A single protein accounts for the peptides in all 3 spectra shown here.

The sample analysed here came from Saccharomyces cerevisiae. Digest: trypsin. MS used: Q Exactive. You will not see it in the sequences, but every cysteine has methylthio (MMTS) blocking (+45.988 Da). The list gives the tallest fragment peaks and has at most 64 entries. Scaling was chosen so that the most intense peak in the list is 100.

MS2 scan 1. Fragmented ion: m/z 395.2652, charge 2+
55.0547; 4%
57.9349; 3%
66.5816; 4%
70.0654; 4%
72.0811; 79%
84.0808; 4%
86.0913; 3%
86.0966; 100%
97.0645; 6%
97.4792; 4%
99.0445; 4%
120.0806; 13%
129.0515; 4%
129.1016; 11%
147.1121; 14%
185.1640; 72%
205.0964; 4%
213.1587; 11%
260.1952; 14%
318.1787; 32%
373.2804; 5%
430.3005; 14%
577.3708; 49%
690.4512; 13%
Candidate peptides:
1. VIFGLLK (99%)
Explained peaks: 86.0966 -> imm. L/I; 72.0811 -> imm. V; 185.1640 -> a2; 577.3708 -> y5; 318.1787 -> IFG internal; 260.1952 -> y2; 147.1121 -> y1; 430.3005 -> y4; 120.0806 -> imm. F; 690.4512 -> y6; 213.1587 -> b2; 129.1016 -> y1-H2O; 373.2804 -> y3; 205.0964 -> FG internal; 84.0808 -> imm. K-NH3

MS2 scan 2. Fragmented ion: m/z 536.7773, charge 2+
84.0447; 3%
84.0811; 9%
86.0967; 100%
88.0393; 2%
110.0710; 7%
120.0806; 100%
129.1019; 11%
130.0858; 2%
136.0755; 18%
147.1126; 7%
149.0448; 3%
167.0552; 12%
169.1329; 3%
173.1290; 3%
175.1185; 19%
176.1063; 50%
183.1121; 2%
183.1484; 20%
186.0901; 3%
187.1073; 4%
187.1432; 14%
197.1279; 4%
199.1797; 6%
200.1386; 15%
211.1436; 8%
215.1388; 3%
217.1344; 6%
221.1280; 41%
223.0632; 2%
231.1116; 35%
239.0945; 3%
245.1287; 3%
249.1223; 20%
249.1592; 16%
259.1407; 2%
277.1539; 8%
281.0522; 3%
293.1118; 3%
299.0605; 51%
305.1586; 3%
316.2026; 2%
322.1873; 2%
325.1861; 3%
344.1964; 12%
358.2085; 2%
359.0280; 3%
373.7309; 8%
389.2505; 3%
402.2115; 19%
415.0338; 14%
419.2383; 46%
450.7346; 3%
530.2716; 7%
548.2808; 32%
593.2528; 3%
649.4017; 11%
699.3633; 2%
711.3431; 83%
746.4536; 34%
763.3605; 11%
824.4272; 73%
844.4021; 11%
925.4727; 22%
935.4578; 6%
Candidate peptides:
1. FTLYEPFR (99%)
Explained peaks: 120.0806 -> imm. F; 86.0967 -> imm. L/I; 711.3431 -> y5; 824.4272 -> y6; 419.2383 -> y3; 221.1280 -> a2; 231.1116 -> b2-H2O; 548.2808 -> y4; 925.4727 -> y7; 249.1223 -> b2; 402.2115 -> y3-NH3; 175.1185 -> y1; 136.0755 -> imm. Y; 249.1592 -> LY-CO internal; 187.1432 -> TL-CO internal; 344.1964 -> b3-H2O; 277.1539 -> LY internal; 530.2716 -> y4-H2O; 217.1344 -> PF-CO internal; 197.1279 -> TL-H2O internal; 293.1118 -> YE internal; 215.1388 -> TL internal; 84.0447 -> imm. E-H2O; 305.1586 -> y2-NH3; 245.1287 -> PF internal; 322.1873 -> y2

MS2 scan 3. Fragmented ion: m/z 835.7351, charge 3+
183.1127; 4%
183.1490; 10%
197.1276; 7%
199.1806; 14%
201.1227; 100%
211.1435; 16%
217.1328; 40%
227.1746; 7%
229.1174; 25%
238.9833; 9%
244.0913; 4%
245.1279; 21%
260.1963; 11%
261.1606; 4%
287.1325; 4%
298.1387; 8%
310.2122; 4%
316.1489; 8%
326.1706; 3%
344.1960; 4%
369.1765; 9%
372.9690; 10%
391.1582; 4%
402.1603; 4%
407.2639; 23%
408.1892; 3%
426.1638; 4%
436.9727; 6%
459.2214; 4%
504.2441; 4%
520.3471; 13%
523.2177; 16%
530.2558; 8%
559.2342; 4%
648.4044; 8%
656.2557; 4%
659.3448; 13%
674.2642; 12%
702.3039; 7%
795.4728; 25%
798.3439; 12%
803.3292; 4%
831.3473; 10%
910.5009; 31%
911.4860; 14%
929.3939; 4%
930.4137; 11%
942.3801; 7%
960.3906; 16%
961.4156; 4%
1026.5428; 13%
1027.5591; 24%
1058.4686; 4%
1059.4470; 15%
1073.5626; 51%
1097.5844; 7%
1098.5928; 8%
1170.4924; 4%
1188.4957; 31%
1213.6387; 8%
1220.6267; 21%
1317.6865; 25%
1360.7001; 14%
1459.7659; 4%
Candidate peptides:
1. DISAQDKGDEEPFYDFQIFIK (99%)
Explained peaks: 201.1227 -> a2; 1073.5626 -> y8; 217.1328 -> PF-CO internal; 1188.4957 -> b11; 910.5009 -> y7; 229.1174 -> b2; 1317.6865 -> y10; 795.4728 -> y6; 407.2639 -> y3; 245.1279 -> PF internal; 1220.6267 -> y9; 523.2177 -> PFYD internal; 1059.4470 -> b10; 520.3471 -> y4; 659.3448 -> y10++; 798.3439 -> b14++; 260.1963 -> y2; 930.4137 -> b9; 369.1765 -> b4-H2O; 648.4044 -> y5; 298.1387 -> b3-H2O; 316.1489 -> b3; 391.1582 -> DFQ internal; 244.0913 -> QD internal; 261.1606 -> IF internal; 402.1603 -> SAQD internal; 929.3939 -> b16++; 1170.4924 -> b11-H2O; 287.1325 -> SAQ internal; 426.1638 -> FYD internal; 504.2441 -> DFQI internal; 408.1892 -> PFY internal

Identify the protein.
Vacuolar protein sorting-associated protein 9 (VPS9, P54787).

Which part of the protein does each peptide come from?
DISAQDKGDEEPFYDFQIFIK (48-68), FTLYEPFR (116-123), VIFGLLK (235-241).

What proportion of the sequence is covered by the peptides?
Out of 451 residues, 36; that is 8%.